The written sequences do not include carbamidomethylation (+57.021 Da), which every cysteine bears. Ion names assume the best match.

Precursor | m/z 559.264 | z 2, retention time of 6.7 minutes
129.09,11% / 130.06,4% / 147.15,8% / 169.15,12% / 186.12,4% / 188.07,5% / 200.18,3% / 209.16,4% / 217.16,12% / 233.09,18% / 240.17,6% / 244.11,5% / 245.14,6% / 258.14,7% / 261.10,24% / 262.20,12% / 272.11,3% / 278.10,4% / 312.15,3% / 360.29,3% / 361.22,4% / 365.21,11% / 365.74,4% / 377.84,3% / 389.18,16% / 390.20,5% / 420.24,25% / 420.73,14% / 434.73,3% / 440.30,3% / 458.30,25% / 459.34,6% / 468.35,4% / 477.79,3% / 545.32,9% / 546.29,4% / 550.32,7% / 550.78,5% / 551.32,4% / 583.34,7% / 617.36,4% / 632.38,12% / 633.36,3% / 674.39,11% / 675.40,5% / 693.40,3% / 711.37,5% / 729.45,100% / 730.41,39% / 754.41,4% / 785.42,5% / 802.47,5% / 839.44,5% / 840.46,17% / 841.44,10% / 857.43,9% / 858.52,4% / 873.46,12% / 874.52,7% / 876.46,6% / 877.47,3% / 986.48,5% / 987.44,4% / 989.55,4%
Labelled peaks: y1-H2O at 129.09; y1 at 147.15; a2 at 233.09; y2-NH3 at 245.14; b2 at 261.10; y2 at 262.20; y7++ at 365.21; b3 at 389.18; b3 iso1 at 390.20; y8-H2O++ at 420.24; y4-H2O at 440.30; y4 at 458.30; y4 iso1 at 459.34; b4-H2O at 468.35; y5 at 545.32; y5 iso1 at 546.29; precursor-H2O++ at 550.32; y6 at 632.38; y6 iso1 at 633.36; y7-H2O at 711.37; y7 at 729.45; y7 iso1 at 730.41; y8-NH3 at 840.46; y8-NH3 iso1 at 841.44; y8 at 857.43; y8 iso1 at 858.52; y9 at 986.48
Proposed sequence: MEQPSSPVDK
Conf.: secure, 99%
Calculated monoisotopic mass: 1116.5121 Da | Matched intensity: 66% | Cleavages seen: 8 of 9 | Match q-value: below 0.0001 | Source protein: Uncharacterized protein (Nmar_1419, A9A3Q3) | Position in protein: 1-10 | Protein's organism: Nitrosopumilus maritimus | Order not shown by the fragments: P7-V8

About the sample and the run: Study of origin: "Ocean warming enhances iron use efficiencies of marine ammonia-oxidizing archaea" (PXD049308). Sampled organism(s): Nitrosopumilus maritimus SCM1. Sample conditions: strain: SCM1; material: whole cells; medium: trace metal clean medium with 1 mM ammonia. Digestion enzyme: trypsin. Acquisition was done on Orbitrap Fusion. MS2 resolution: low (0.5 m/z tolerance).